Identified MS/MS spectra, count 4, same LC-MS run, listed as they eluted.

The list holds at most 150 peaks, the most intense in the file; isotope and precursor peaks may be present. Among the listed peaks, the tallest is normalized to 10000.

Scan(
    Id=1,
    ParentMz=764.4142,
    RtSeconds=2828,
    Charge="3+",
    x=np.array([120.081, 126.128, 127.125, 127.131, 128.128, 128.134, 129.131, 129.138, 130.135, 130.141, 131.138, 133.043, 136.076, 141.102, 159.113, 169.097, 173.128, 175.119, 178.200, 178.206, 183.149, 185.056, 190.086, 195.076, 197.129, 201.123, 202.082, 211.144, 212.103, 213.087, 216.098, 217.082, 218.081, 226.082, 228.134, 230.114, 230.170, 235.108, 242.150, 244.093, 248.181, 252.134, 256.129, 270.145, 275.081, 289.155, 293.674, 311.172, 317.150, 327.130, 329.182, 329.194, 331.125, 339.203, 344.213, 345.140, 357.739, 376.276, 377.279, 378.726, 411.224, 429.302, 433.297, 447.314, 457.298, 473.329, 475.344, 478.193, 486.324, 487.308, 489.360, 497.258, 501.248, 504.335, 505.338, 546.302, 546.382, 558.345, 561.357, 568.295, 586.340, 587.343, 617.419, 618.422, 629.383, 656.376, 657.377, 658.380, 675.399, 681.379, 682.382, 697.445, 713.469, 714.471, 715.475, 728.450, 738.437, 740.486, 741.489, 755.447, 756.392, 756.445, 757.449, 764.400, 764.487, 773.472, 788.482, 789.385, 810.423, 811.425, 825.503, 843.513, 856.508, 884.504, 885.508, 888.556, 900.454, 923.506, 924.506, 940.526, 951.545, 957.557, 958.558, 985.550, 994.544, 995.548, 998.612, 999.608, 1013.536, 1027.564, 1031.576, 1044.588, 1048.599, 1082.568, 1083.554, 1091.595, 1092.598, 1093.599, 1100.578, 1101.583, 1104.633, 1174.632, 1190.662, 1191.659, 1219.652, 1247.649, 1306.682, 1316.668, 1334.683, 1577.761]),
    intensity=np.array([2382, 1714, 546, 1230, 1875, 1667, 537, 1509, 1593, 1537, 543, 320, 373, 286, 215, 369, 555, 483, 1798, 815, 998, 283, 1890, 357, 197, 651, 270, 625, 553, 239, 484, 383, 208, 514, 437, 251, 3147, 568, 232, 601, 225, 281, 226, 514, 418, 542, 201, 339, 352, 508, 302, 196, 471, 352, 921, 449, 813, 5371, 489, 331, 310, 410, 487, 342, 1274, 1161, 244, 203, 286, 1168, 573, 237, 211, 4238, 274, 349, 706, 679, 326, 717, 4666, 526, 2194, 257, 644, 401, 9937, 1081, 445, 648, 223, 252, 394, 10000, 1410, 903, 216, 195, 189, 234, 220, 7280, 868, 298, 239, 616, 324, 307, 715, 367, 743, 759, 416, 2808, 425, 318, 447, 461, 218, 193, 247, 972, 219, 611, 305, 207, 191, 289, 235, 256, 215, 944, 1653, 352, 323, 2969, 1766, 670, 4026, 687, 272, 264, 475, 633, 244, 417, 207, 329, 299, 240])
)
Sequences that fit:
  [TMT6plex]-NLEAVQTDFSNEPLQK[TMT6plex] (confidence 99%)
Molecular formula: C95[13C]8H165N23[15N]2O33; Protein: Guanine nucleotide-exchange factor SEC12 (Preb, Q9WUQ2); Position in protein: 143-158; Order not shown by the fragments: none
Identified fragments:
m/z 120.081: imm F
m/z 126.128: reporter ion
m/z 127.125: reporter ion
m/z 127.131: reporter ion
m/z 128.128: reporter ion
m/z 128.134: reporter ion
m/z 129.131: reporter ion
m/z 129.138: reporter ion
m/z 130.135: reporter ion
m/z 130.141: reporter ion
m/z 131.138: reporter ion
m/z 183.149: int PL-CO
m/z 202.082: int SN
m/z 211.144: int PL
m/z 212.103: int QT-H2O
m/z 216.098: int NE-CO
m/z 217.082: int TD
m/z 226.082: int NE-H2O
m/z 228.134: int VQ
m/z 230.114: int QT
m/z 230.170: intact tag
m/z 235.108: int FS
m/z 242.150: int LQ
m/z 244.093: int NE
m/z 311.172: int VQT-H2O
m/z 327.130: int QTD-H2O
m/z 329.182: int VQT
m/z 331.125: int SNE
m/z 339.203: int PLQ
m/z 344.213: b1
m/z 345.140: int QTD
m/z 357.739: y4(2+)
m/z 376.276: y1
m/z 377.279: y1 iso1
m/z 429.302: a2
m/z 457.298: b2
m/z 478.193: int FSNE
m/z 486.324: y2-H2O
m/z 487.308: y2-NH3
m/z 504.335: y2
m/z 505.338: y2 iso1
m/z 558.345: a3
m/z 586.340: b3
m/z 587.343: b3 iso1
m/z 617.419: y3
m/z 618.422: y3 iso1
m/z 629.383: a4
m/z 657.377: b4
m/z 658.380: b4 iso1
m/z 697.445: y4-NH3
m/z 714.471: y4
m/z 715.475: y4 iso1
m/z 728.450: a5
m/z 738.437: b5-H2O
m/z 756.445: b5
m/z 757.449: b5 iso1
m/z 825.503: y5-H2O
m/z 843.513: y5
m/z 856.508: a6
m/z 884.504: b6
m/z 885.508: b6 iso1
m/z 940.526: y6-NH3
m/z 957.557: y6
m/z 958.558: y6 iso1
m/z 985.550: b7
m/z 1027.564: y7-NH3
m/z 1044.588: y7
m/z 1082.568: b8-H2O
m/z 1083.554: b8-NH3
m/z 1100.578: b8
m/z 1101.583: b8 iso1
m/z 1174.632: y8-NH3
m/z 1191.659: y8
m/z 1219.652: a9
m/z 1247.649: b9
m/z 1306.682: y9
m/z 1316.668: b10-H2O
m/z 1334.683: b10
m/z 1577.761: b12

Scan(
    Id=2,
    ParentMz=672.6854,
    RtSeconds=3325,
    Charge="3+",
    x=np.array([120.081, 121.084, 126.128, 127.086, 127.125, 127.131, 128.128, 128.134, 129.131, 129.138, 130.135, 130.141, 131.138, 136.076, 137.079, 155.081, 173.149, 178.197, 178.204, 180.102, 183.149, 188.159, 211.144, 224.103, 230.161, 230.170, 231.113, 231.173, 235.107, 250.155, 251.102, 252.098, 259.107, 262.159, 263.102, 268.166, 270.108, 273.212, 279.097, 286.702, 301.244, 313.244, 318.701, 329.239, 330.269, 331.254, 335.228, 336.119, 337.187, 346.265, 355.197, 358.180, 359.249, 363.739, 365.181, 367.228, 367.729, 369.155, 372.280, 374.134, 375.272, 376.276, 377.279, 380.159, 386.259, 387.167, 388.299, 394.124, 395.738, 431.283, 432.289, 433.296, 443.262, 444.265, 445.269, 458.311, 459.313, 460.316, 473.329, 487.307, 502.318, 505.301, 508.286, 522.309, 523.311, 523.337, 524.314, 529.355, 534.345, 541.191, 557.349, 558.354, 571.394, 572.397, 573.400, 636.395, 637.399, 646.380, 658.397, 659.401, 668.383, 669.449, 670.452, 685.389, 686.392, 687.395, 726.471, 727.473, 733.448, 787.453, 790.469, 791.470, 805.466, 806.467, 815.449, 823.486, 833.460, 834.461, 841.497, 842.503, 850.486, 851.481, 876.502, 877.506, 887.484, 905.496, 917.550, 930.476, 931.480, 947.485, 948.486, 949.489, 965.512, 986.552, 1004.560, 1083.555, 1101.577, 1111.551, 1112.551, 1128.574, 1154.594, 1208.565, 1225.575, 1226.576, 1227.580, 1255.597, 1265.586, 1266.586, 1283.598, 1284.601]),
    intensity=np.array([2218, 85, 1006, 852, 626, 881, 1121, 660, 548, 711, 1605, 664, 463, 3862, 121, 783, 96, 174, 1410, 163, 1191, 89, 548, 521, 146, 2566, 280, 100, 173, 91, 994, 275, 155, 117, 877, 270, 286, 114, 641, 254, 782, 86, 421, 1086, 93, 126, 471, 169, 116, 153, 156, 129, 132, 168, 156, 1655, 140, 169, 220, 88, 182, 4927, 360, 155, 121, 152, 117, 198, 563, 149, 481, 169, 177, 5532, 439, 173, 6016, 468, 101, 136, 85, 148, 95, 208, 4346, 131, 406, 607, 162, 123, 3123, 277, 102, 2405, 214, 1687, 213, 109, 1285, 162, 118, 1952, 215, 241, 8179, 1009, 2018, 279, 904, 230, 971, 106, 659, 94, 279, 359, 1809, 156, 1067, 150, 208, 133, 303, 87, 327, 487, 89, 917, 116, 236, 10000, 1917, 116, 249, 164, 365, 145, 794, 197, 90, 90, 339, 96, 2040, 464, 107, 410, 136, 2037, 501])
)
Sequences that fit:
  [TMT6plex]-VDIEFDYDGPLM[Oxidation]K[TMT6plex] (confidence 99%)
Molecular formula: C86[13C]8H144N16[15N]2O28S; Protein: 4-aminobutyrate aminotransferase, mitochondrial (Abat, P61922); Position in protein: 35-47; Order not shown by the fragments: none
Identified fragments:
m/z 120.081: imm F
m/z 121.084: imm F iso1
m/z 126.128: reporter ion
m/z 127.086: int GP-CO
m/z 127.125: reporter ion
m/z 127.131: reporter ion
m/z 128.128: reporter ion
m/z 128.134: reporter ion
m/z 129.131: reporter ion
m/z 129.138: reporter ion
m/z 130.135: reporter ion
m/z 130.141: reporter ion
m/z 131.138: reporter ion
m/z 136.076: imm Y
m/z 137.079: imm Y iso1
m/z 155.081: int GP
m/z 183.149: int PL-CO
m/z 211.144: int PL
m/z 230.161: y2-CH4SO(2+)
m/z 230.170: intact tag
m/z 231.173: intact tag iso1
m/z 235.107: int FD-CO
m/z 251.102: int DY-CO
m/z 262.159: y2(2+)
m/z 263.102: int FD
m/z 268.166: int GPL
m/z 270.108: int DGP
m/z 279.097: int DY
m/z 286.702: y3-CH4SO(2+)
m/z 301.244: a1
m/z 318.701: y3(2+)
m/z 329.239: b1
m/z 335.228: y4-CH4SO(2+)
m/z 336.119: int YDG
m/z 358.180: int PLM[Oxidation]
m/z 359.249: y1-NH3
m/z 363.739: y5-CH4SO(2+)
m/z 367.228: y4(2+)
m/z 367.729: y4(2+) iso1
m/z 376.276: y1
m/z 377.279: y1 iso1
m/z 394.124: int DYD
m/z 395.738: y5(2+)
m/z 444.265: b2
m/z 445.269: b2 iso1
m/z 459.313: y2-CH4SO
m/z 460.316: y2-CH4SO iso1
m/z 505.301: y2-H2O
m/z 523.311: y2
m/z 524.314: y2 iso1
m/z 529.355: a3
m/z 541.191: int FDYD
m/z 557.349: b3
m/z 558.354: b3 iso1
m/z 572.397: y3-CH4SO
m/z 573.400: y3-CH4SO iso1
m/z 636.395: y3
m/z 637.399: y3 iso1
m/z 658.397: a4
m/z 659.401: a4 iso1
m/z 668.383: b4-H2O
m/z 669.449: y4-CH4SO
m/z 670.452: y4-CH4SO iso1
m/z 686.392: b4
m/z 687.395: b4 iso1
m/z 726.471: y5-CH4SO
m/z 727.473: y5-CH4SO iso1
m/z 733.448: y4
m/z 790.469: y5
m/z 791.470: y5 iso1
m/z 805.466: a5
m/z 806.467: a5 iso1
m/z 815.449: b5-H2O
m/z 833.460: b5
m/z 834.461: b5 iso1
m/z 841.497: y6-CH4SO
m/z 842.503: y6-CH4SO iso1
m/z 887.484: y6-H2O
m/z 905.496: y6
m/z 930.476: b6-H2O
m/z 931.480: b6-H2O iso1
m/z 948.486: b6
m/z 949.489: b6 iso1
m/z 1004.560: y7-CH4SO
m/z 1083.555: a7
m/z 1111.551: b7
m/z 1112.551: b7 iso1
m/z 1208.565: b8-H2O
m/z 1226.576: b8
m/z 1227.580: b8 iso1
m/z 1255.597: a9
m/z 1265.586: b9-H2O
m/z 1266.586: b9-H2O iso1
m/z 1283.598: b9
m/z 1284.601: b9 iso1

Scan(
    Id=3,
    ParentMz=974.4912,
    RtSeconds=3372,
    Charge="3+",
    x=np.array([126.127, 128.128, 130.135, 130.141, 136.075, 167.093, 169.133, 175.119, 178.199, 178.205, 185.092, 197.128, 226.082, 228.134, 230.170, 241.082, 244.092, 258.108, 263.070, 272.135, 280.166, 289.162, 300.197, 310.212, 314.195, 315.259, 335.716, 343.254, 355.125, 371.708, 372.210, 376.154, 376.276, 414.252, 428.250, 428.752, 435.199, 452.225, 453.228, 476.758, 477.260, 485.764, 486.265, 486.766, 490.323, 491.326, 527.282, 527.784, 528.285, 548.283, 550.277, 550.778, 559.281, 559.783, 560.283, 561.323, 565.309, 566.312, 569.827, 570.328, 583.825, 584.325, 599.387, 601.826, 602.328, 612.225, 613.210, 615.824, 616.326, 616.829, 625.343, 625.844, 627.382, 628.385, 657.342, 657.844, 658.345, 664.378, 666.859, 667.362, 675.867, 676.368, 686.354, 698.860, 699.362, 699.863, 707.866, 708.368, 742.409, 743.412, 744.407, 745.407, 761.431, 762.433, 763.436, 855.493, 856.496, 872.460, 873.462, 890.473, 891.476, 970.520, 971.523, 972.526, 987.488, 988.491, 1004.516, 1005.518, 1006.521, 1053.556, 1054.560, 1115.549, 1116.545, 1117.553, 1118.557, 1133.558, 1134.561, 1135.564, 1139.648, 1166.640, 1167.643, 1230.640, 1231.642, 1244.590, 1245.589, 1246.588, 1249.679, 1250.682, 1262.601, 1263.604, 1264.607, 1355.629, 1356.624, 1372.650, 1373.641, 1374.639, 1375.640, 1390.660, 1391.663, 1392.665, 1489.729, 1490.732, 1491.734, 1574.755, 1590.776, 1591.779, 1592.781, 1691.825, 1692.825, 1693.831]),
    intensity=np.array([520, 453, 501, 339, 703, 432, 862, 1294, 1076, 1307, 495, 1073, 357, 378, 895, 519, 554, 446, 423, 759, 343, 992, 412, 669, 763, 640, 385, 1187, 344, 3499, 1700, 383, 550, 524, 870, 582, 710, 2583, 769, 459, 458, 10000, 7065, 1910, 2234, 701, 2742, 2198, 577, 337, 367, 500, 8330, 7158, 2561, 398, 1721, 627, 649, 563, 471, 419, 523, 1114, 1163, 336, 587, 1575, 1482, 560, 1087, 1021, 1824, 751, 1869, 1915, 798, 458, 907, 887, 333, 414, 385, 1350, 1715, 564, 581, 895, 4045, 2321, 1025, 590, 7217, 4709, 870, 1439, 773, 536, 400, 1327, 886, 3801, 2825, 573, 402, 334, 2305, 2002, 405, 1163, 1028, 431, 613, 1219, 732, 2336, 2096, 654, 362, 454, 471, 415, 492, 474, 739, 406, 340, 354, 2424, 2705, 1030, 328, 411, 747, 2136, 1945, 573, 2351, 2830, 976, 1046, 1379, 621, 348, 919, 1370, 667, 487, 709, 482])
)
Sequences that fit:
  [TMT6plex]-IFHDLDM[Oxidation]LTTVQEENEPVIYNR (confidence 99%)
Molecular formula: C126[13C]4H202N31[15N]O42S; Protein: Serine beta-lactamase-like protein LACTB, mitochondrial (Lactb, Q9EP89); Position in protein: 354-375; Order not shown by the fragments: none
Identified fragments:
m/z 126.127: reporter ion
m/z 128.128: reporter ion
m/z 130.135: reporter ion
m/z 130.141: reporter ion
m/z 136.075: imm Y
m/z 169.133: int PV-CO
m/z 175.119: y1
m/z 197.128: int PV
m/z 226.082: int EN-H2O
m/z 228.134: int VQ
m/z 230.170: intact tag
m/z 244.092: int EN
m/z 258.108: int QE
m/z 263.070: int DM[Oxidation]
m/z 272.135: y2-NH3
m/z 289.162: y2
m/z 310.212: int PVI
m/z 314.195: b3(2+)
m/z 315.259: a1
m/z 343.254: b1
m/z 371.708: b4(2+)
m/z 372.210: b4(2+) iso1
m/z 376.154: int LDM[Oxidation]
m/z 428.250: b5(2+)
m/z 428.752: b5(2+) iso1
m/z 435.199: y3-NH3
m/z 452.225: y3
m/z 453.228: y3 iso1
m/z 476.758: b6-H2O(2+)
m/z 477.260: b6-H2O(2+) iso1
m/z 485.764: b6(2+)
m/z 486.265: b6(2+) iso1
m/z 486.766: b6(2+) iso2
m/z 490.323: b2
m/z 491.326: b2 iso1
m/z 548.283: y4-NH3
m/z 550.277: b7-H2O(2+)
m/z 550.778: b7-H2O(2+) iso1
m/z 559.281: b7(2+)
m/z 559.783: b7(2+) iso1
m/z 560.283: b7(2+) iso2
m/z 565.309: y4
m/z 566.312: y4 iso1
m/z 599.387: a3
m/z 615.824: b8(2+)
m/z 616.326: b8(2+) iso1
m/z 616.829: b8(2+) iso2
m/z 627.382: b3
m/z 628.385: b3 iso1
m/z 657.342: b9-H2O(2+)
m/z 657.844: b9-H2O(2+) iso1
m/z 658.345: b9-H2O(2+) iso2
m/z 664.378: y5
m/z 707.866: b10-H2O(2+)
m/z 708.368: b10-H2O(2+) iso1
m/z 742.409: b4
m/z 743.412: b4 iso1
m/z 761.431: y6
m/z 762.433: y6 iso1
m/z 763.436: y6 iso2
m/z 855.493: b5
m/z 856.496: b5 iso1
m/z 872.460: y7-H2O
m/z 873.462: y7-H2O iso1
m/z 890.473: y7
m/z 891.476: y7 iso1
m/z 970.520: b6
m/z 971.523: b6 iso1
m/z 972.526: b6 iso2
m/z 987.488: y8-NH3
m/z 988.491: y8-NH3 iso1
m/z 1004.516: y8
m/z 1005.518: y8 iso1
m/z 1006.521: y8 iso2
m/z 1053.556: b7-CH4SO
m/z 1054.560: b7-CH4SO iso1
m/z 1115.549: y9-H2O
m/z 1117.553: b7
m/z 1118.557: b7 iso1
m/z 1133.558: y9
m/z 1134.561: y9 iso1
m/z 1135.564: y9 iso2
m/z 1166.640: b8-CH4SO
m/z 1167.643: b8-CH4SO iso1
m/z 1230.640: b8
m/z 1231.642: b8 iso1
m/z 1244.590: y10-H2O
m/z 1262.601: y10
m/z 1263.604: y10 iso1
m/z 1264.607: y10 iso2
m/z 1372.650: y11-H2O
m/z 1373.641: y11-NH3
m/z 1374.639: y11-NH3 iso1
m/z 1375.640: y11-NH3 iso2
m/z 1390.660: y11
m/z 1391.663: y11 iso1
m/z 1392.665: y11 iso2
m/z 1489.729: y12
m/z 1490.732: y12 iso1
m/z 1491.734: y12 iso2
m/z 1590.776: y13
m/z 1591.779: y13 iso1
m/z 1592.781: y13 iso2
m/z 1691.825: y14
m/z 1692.825: y14 iso1
m/z 1693.831: y14 iso2

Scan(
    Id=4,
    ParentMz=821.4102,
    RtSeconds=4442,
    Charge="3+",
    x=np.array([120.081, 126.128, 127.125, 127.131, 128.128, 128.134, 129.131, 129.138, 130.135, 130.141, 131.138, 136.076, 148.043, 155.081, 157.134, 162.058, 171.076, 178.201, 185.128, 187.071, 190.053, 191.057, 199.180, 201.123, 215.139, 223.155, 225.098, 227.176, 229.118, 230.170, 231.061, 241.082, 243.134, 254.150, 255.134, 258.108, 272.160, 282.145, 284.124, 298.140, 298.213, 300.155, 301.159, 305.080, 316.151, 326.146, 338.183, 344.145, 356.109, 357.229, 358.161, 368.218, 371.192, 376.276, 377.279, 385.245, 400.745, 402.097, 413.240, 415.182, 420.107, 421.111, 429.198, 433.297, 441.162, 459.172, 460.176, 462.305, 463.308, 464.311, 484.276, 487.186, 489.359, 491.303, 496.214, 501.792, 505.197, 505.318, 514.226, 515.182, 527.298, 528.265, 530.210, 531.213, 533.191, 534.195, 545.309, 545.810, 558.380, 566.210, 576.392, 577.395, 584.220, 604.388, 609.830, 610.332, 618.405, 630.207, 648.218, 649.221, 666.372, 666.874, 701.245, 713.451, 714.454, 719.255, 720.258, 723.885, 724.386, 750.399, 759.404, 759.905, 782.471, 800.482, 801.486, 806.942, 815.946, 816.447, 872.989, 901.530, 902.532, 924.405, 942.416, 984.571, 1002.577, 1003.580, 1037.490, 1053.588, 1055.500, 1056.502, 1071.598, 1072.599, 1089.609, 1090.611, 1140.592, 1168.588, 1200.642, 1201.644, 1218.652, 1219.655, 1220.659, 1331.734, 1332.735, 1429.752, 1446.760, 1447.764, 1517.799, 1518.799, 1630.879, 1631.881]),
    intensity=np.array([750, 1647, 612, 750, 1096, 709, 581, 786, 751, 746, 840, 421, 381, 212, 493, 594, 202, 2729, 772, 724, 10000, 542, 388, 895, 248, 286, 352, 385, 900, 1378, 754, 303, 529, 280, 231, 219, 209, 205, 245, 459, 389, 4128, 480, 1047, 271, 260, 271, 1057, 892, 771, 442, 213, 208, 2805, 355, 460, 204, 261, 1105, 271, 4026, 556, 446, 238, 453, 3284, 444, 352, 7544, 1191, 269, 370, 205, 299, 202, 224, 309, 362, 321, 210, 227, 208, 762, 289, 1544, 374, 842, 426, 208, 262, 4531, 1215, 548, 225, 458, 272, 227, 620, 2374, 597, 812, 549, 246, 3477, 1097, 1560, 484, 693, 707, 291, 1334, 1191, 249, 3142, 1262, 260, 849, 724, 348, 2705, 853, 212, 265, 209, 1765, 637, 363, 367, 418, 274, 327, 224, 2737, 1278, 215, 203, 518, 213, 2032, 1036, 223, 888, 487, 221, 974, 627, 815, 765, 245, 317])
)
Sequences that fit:
  [Acetyl]-M[Oxidation]DDLDALLADLESTTSHISK[TMT6plex] (confidence 99%)
Molecular formula: C101[13C]4H173N24[15N]O40S; Protein: Paxillin (Pxn, Q8VI36); Position in protein: 1-20; Order not shown by the fragments: none
Identified fragments:
m/z 126.128: reporter ion
m/z 127.125: reporter ion
m/z 127.131: reporter ion
m/z 128.128: reporter ion
m/z 128.134: reporter ion
m/z 129.131: reporter ion
m/z 129.138: reporter ion
m/z 130.135: reporter ion
m/z 130.141: reporter ion
m/z 131.138: reporter ion
m/z 157.134: int AL-CO
m/z 162.058: a1
m/z 185.128: int AL
m/z 187.071: int DA
m/z 190.053: b1
m/z 191.057: b1 iso1
m/z 199.180: int LL-CO
m/z 201.123: int IS
m/z 215.139: int LE-CO
m/z 223.155: y2-H2O(2+)
m/z 225.098: int SH
m/z 227.176: int LL
m/z 229.118: int DL
m/z 230.170: intact tag
m/z 231.061: int DD
m/z 241.082: b2-CH4SO
m/z 243.134: int LE
m/z 298.213: int ALL
m/z 300.155: int LDA
m/z 301.159: int LDA iso1
m/z 305.080: b2
m/z 326.146: int TSH
m/z 338.183: int SHI
m/z 344.145: int DDL
m/z 356.109: b3-CH4SO
m/z 357.229: y4(2+)
m/z 358.161: int DLE
m/z 376.276: y1
m/z 377.279: y1 iso1
m/z 400.745: y5(2+)
m/z 402.097: b3-H2O
m/z 413.240: int LDAL
m/z 415.182: int DLDA
m/z 420.107: b3
m/z 421.111: b3 iso1
m/z 429.198: int ADLE
m/z 459.172: int DDLD
m/z 460.176: int DDLD iso1
m/z 463.308: y2
m/z 464.311: y2 iso1
m/z 501.792: y7(2+)
m/z 505.197: a4
m/z 515.182: b4-H2O
m/z 533.191: b4
m/z 534.195: b4 iso1
m/z 545.309: y8(2+)
m/z 545.810: y8(2+) iso1
m/z 558.380: y3-H2O
m/z 576.392: y3
m/z 577.395: y3 iso1
m/z 584.220: b5-CH4SO
m/z 609.830: y9(2+)
m/z 610.332: y9(2+) iso1
m/z 630.207: b5-H2O
m/z 648.218: b5
m/z 649.221: b5 iso1
m/z 666.372: y10(2+)
m/z 666.874: y10(2+) iso1
m/z 701.245: b6-H2O
m/z 713.451: y4
m/z 714.454: y4 iso1
m/z 719.255: b6
m/z 720.258: b6 iso1
m/z 723.885: y11(2+)
m/z 724.386: y11(2+) iso1
m/z 750.399: y12-H2O(2+)
m/z 759.404: y12(2+)
m/z 759.905: y12(2+) iso1
m/z 782.471: y5-H2O
m/z 800.482: y5
m/z 801.486: y5 iso1
m/z 806.942: y13-H2O(2+)
m/z 815.946: y13(2+)
m/z 816.447: y13(2+) iso1
m/z 901.530: y6
m/z 902.532: y6 iso1
m/z 984.571: y7-H2O
m/z 1002.577: y7
m/z 1003.580: y7 iso1
m/z 1071.598: y8-H2O
m/z 1072.599: y8-H2O iso1
m/z 1089.609: y8
m/z 1090.611: y8 iso1
m/z 1200.642: y9-H2O
m/z 1201.644: y9-H2O iso1
m/z 1218.652: y9
m/z 1219.655: y9 iso1
m/z 1220.659: y9 iso2
m/z 1331.734: y10
m/z 1332.735: y10 iso1
m/z 1446.760: y11
m/z 1447.764: y11 iso1
m/z 1517.799: y12
m/z 1518.799: y12 iso1
m/z 1630.879: y13
m/z 1631.881: y13 iso1

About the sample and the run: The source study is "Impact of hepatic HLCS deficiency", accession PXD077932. Sample origin: Mus musculus. Sample details: run type: fraction series; material: liver; genotype: Hlcs floxed; time: 24 h fasted; tmt mix: eGFP-injected control and iCre-injected Hlcs liver knockout; fraction: 1. The peptides come from proteins digested with trypsin. Instrument: Orbitrap Fusion Lumos; fragmentation: HCD.